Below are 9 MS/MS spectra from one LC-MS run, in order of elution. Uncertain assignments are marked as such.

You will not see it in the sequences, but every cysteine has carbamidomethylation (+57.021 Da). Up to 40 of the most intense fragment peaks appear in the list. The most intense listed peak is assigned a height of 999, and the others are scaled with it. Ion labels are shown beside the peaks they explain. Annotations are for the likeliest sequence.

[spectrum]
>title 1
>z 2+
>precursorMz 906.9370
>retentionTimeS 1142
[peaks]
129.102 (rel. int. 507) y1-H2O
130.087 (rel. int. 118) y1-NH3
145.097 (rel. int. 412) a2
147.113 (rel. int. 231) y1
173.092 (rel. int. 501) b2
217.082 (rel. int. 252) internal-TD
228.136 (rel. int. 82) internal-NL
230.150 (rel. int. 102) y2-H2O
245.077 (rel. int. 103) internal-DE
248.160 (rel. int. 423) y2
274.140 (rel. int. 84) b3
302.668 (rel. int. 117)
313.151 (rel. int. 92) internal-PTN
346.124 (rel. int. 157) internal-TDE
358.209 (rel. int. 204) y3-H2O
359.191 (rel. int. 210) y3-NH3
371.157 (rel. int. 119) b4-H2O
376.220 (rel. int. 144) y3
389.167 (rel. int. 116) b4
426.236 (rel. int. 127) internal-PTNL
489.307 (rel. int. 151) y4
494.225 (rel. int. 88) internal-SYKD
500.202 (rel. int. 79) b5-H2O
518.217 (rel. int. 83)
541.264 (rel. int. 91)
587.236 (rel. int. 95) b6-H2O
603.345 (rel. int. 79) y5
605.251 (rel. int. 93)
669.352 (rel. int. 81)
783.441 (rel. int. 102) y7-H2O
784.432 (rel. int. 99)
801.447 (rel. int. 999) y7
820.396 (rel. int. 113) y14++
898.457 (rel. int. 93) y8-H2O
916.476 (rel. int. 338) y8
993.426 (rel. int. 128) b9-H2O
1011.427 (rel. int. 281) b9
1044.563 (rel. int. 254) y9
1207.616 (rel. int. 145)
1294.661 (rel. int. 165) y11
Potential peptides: {"TATDESYKDPTNLQTK isolated at M+1": 0.99}
Formula: C76H122N20O31
Intensity explained: 91%
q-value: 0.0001
Protein's organism: Echinococcus multilocularis

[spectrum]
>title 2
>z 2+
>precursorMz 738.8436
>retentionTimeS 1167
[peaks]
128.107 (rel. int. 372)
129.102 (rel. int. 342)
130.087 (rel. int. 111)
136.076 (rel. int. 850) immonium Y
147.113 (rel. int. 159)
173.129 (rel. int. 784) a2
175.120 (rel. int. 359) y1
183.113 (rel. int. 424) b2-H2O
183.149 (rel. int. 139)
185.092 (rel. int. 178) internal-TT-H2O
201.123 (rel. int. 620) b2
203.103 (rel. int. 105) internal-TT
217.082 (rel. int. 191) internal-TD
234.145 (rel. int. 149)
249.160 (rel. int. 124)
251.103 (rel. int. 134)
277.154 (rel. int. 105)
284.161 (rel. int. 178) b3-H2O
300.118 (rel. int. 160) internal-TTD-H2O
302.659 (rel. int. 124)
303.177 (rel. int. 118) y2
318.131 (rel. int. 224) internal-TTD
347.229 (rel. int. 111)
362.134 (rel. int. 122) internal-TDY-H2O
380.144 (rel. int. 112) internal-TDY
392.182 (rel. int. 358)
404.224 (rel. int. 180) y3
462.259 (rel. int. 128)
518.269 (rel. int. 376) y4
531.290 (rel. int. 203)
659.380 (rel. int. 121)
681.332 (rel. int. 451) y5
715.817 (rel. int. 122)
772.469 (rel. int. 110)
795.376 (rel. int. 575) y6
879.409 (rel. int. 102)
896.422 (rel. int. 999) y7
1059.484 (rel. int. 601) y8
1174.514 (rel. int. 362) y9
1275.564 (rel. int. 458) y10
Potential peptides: {"VTTDYTNYNTQR isolated at M+1": 0.99}
Formula: C62H94N18O24
Intensity explained: 74%
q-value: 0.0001
Protein's organism: Echinococcus multilocularis

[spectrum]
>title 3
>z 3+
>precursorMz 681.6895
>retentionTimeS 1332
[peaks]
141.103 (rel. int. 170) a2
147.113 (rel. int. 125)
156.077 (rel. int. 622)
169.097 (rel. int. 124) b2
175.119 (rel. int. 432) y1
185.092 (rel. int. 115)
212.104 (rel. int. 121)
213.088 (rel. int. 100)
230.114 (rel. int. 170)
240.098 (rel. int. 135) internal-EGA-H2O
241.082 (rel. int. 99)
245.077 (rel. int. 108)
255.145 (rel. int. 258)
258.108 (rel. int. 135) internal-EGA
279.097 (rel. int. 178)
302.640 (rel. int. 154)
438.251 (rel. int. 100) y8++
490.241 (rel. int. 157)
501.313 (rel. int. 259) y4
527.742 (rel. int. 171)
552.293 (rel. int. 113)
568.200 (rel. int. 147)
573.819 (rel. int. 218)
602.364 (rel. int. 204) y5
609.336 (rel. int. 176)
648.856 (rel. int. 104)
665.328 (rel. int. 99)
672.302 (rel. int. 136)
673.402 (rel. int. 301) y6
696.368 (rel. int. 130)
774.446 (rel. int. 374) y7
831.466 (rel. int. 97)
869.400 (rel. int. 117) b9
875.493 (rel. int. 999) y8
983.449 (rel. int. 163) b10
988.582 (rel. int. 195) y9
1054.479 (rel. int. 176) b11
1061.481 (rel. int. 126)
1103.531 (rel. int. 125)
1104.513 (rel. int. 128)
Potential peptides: {"APETNVEGANAITTATPTKR isolated at M+1": 0.99}
Formula: C85H144N26O32
Intensity explained: 49%
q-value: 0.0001
Protein's organism: Echinococcus multilocularis

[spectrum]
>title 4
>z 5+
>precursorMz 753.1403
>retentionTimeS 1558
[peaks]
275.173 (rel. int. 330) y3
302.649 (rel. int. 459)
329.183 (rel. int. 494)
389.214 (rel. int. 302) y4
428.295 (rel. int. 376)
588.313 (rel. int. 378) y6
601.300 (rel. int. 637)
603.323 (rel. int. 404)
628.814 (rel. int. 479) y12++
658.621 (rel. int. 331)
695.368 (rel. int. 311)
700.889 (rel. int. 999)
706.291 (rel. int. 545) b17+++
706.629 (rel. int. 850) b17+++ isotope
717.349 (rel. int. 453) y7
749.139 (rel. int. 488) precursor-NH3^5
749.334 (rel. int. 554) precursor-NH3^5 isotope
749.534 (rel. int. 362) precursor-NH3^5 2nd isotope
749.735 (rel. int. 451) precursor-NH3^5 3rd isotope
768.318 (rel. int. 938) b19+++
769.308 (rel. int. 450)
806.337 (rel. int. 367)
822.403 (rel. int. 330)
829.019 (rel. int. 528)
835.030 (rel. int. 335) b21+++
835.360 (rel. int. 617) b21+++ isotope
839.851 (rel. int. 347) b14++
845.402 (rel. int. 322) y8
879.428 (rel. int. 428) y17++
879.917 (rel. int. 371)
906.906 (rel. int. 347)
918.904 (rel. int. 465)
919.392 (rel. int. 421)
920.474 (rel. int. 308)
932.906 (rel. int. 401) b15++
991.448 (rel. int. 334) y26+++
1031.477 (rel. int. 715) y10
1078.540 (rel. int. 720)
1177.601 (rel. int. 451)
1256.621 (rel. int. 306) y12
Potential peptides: {"HGESVYNQENRFCGWHDADLSPKGEQEAQNAGK isolated at M+3": 0.90}
Formula: C158H232N50O56S
Intensity explained: 53%
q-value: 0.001
Protein's organism: Echinococcus multilocularis

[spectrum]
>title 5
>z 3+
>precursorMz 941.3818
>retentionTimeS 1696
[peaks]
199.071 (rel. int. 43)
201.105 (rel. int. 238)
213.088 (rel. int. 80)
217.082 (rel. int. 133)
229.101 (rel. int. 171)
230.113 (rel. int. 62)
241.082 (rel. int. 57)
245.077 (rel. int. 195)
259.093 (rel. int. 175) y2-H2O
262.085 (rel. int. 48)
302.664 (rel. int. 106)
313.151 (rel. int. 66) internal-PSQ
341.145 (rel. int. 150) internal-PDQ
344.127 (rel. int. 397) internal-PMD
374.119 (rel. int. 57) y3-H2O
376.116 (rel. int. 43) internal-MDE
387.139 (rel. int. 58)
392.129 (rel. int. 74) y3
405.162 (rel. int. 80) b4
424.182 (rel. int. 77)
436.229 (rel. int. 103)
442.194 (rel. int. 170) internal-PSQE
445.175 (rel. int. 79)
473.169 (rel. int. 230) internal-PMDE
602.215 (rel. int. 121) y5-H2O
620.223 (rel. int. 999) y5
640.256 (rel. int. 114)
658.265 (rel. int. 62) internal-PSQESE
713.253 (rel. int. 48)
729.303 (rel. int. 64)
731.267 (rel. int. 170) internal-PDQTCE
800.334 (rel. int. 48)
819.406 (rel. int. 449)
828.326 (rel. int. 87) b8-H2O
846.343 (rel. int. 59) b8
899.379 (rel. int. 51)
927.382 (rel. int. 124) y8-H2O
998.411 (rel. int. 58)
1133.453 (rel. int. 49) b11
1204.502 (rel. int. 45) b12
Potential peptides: {"TSDTPSQESEAAAPDQTCEPVPMDEE isolated at M+1": 0.60, "something unlisted": 0.40}

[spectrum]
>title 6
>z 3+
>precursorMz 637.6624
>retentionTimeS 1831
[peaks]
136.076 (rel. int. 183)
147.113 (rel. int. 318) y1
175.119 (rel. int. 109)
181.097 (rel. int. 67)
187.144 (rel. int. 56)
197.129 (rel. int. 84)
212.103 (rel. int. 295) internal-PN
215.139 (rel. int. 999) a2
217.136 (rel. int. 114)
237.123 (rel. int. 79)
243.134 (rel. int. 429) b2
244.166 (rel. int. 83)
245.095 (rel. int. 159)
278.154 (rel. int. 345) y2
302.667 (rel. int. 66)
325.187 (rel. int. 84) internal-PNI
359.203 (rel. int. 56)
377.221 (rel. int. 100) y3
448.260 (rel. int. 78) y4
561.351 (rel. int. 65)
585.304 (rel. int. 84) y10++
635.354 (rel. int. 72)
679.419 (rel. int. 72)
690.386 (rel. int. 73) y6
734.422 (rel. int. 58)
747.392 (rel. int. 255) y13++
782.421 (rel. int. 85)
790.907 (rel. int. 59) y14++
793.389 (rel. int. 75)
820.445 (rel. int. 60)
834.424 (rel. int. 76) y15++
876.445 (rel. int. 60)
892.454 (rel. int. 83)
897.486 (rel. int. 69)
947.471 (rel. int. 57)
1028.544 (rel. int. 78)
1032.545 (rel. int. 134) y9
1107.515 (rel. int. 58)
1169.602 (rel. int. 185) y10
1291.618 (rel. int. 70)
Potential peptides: {"LESSPNIHDQVELAVMK isolated at M+1": 0.99}
Formula: C82H136N22O28S
Intensity explained: 64%
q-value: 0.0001
Protein's organism: Echinococcus multilocularis

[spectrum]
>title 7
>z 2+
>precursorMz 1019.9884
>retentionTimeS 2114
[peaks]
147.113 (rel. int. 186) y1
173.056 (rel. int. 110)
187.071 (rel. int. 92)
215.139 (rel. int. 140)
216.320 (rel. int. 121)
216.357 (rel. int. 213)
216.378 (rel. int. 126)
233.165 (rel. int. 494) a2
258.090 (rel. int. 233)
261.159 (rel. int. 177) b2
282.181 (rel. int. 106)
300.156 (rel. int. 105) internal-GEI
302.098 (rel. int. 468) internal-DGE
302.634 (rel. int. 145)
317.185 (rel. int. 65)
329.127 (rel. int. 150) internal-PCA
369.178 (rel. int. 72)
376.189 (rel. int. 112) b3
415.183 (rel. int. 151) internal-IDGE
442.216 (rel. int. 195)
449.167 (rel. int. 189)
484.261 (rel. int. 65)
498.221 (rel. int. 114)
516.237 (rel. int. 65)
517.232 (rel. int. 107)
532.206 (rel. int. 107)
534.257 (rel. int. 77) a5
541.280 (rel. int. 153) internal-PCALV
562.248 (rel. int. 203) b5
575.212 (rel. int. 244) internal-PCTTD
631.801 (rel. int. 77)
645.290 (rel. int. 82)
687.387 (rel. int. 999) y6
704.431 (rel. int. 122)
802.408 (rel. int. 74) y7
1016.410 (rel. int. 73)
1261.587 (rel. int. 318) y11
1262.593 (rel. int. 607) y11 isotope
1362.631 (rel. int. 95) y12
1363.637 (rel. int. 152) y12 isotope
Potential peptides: {"FIDGEITPCTTDPCALVK isolated at M+2": 0.90}
Formula: C88H141N21O30S2
Intensity explained: 65%
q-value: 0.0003
Protein's organism: Echinococcus multilocularis

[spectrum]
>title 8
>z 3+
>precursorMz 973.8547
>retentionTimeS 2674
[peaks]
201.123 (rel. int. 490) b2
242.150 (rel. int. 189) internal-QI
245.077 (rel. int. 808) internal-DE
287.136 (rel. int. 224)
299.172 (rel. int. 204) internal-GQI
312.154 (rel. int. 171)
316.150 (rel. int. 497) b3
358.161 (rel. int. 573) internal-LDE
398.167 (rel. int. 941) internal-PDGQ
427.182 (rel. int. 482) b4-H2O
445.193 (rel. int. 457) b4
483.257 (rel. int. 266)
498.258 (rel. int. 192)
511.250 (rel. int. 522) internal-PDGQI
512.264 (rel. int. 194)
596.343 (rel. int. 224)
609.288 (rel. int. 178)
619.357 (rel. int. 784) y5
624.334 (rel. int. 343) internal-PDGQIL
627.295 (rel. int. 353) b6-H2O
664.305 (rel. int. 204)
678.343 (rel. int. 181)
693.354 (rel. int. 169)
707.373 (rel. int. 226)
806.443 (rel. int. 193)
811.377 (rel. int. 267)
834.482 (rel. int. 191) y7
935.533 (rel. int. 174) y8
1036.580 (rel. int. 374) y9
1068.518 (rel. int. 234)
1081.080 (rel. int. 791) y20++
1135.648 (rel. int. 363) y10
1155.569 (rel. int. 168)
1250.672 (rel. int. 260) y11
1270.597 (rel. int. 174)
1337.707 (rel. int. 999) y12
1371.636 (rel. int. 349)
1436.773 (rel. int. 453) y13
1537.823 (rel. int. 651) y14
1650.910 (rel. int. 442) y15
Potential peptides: {"SLDELSLPDGQILTVSDVTTSKPLSFR isolated at M+1": 0.99}
Formula: C128H212N32O45
Intensity explained: 76%
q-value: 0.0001
Protein's organism: Echinococcus multilocularis

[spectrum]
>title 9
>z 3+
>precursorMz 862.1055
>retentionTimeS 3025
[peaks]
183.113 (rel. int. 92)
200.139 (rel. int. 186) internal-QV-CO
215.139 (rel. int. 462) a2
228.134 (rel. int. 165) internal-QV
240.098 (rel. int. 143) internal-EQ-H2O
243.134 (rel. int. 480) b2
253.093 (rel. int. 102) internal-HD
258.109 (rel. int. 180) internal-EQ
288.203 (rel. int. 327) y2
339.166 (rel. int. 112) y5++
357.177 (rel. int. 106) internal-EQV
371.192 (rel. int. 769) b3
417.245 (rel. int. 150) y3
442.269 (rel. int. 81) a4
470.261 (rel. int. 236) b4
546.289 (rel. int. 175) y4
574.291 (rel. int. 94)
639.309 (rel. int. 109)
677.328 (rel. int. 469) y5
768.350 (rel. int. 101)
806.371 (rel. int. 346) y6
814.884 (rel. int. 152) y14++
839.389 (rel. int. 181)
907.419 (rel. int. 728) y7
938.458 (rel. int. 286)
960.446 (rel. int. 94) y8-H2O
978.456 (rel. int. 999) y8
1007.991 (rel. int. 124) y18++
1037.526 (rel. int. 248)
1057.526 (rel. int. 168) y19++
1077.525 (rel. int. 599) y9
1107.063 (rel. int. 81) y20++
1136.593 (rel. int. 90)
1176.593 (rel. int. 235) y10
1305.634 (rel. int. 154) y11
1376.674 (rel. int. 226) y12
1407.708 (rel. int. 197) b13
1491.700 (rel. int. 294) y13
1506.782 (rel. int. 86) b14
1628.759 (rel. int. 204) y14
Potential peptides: {"IEQVVATTLHDAEVVATEMEELR isolated at M+1": 0.99}
Formula: C110H183N29O40S
Intensity explained: 88%
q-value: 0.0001
Protein's organism: Echinococcus multilocularis

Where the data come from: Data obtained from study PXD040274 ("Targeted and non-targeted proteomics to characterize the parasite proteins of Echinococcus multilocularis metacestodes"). Sample from Echinococcus multilocularis. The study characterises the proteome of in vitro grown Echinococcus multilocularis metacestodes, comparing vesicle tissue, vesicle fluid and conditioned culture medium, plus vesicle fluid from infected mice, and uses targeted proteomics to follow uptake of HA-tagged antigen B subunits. Experimental condition: material: metacestode vesicle tissue; method: nanoLC C18, Q Exactive, data-dependent label-free. The proteins had been digested by trypsin. Fragment ions were generated by HCD.